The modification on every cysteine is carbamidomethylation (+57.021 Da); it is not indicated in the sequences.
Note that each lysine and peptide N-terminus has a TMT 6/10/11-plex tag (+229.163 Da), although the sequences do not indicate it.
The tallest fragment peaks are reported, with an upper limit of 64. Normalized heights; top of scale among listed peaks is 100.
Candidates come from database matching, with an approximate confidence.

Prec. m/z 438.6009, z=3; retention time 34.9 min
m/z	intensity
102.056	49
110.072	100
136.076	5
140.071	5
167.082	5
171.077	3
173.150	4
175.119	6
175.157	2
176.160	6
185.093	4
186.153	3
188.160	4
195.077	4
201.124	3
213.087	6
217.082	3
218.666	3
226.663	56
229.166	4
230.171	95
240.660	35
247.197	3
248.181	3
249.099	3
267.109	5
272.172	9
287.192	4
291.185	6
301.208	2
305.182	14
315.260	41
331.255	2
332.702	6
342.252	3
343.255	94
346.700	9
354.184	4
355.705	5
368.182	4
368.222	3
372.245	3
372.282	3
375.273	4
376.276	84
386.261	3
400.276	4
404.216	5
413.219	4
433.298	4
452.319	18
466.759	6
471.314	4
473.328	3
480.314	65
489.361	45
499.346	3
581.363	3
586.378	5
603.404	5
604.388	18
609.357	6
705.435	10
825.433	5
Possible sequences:
1. HLEESIK - 0.75
Assigned peaks:
immonium H 110.072
cleaved tag 230.171
y1 376.276
b2 480.314
immonium E 102.056
y2 489.361
b2++ 240.660
a2 452.319
b3++ 305.182
y4 705.435
b3 609.357
b5 825.433
b5-H2O++ 404.216
b5++ 413.219
int SI 201.124
a3 581.363
int ES 217.082

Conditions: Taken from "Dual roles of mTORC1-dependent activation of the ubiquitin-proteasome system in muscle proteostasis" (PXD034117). Sample species: Mus musculus. Experimental condition: material: skeletal muscle. The peptides result from digestion with trypsin. Acquired on Q Exactive HF.